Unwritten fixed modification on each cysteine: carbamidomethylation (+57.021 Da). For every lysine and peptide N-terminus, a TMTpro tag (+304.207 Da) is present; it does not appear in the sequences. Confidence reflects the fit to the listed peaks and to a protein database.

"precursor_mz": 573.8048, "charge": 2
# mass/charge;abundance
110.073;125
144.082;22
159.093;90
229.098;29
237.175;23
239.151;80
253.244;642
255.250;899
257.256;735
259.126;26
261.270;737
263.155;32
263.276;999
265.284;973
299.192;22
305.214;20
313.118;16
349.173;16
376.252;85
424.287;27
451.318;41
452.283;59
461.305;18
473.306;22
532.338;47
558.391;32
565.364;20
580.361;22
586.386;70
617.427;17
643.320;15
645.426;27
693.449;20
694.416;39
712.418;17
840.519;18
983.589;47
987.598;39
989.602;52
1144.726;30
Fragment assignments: no assignments
Plausible peptides: no confident match

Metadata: The sample analysed here came from Cricetulus griseus. Experimental condition: run type: fraction series; strain: CHO-K1 GS; material: cells; extract: tryptic peptides, high pH reversed-phase fraction; fraction: fraction 3. Protease for the digest: trypsin. Mass spectrometer: timsTOF Pro.